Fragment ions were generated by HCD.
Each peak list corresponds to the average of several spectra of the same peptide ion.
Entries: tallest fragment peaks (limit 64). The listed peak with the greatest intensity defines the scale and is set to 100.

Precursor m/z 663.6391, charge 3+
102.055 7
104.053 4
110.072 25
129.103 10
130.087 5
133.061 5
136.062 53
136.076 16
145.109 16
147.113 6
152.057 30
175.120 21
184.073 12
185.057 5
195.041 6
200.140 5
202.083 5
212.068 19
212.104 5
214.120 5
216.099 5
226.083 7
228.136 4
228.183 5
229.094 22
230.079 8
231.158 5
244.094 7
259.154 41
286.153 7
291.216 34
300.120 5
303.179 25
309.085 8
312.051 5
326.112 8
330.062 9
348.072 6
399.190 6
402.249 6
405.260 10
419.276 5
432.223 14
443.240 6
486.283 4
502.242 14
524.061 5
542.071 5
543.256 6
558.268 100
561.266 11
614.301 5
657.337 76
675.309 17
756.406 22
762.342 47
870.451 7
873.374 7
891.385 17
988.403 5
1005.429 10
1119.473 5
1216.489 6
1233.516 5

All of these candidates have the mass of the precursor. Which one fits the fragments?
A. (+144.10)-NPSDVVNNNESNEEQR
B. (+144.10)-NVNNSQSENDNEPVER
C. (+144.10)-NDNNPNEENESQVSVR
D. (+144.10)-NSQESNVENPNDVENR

A ((+144.10)-NPSDVVNNNESNEEQR). Ion types: b and y; matched: 16 for A, 2 for B, 2 for C and 2 for D.

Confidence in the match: 0.99
Fragment ions: imm(E) 102.055, tag ion 145.109, y1 175.120, internal-SN-H2O 184.073, internal-SN 202.083, internal-VN 214.120, internal-NE-CO 216.099, internal-NE-H2O 226.083, internal-NN 229.094, a1 231.158, internal-NE 244.094, b1 259.154, y2-NH3 286.153, internal-PSD 300.120, y2 303.179, internal-PSDV 399.190, y3 432.223, b3 443.240, y4-H2O 543.256, b4 558.268, y4 561.266, b5 657.337, y5 675.309, b6 756.406, y6 762.342, b7 870.451, y7-H2O 873.374, y7 891.385, y8-NH3 988.403, y8 1005.429, y9 1119.473, y10-NH3 1216.489, y10 1233.516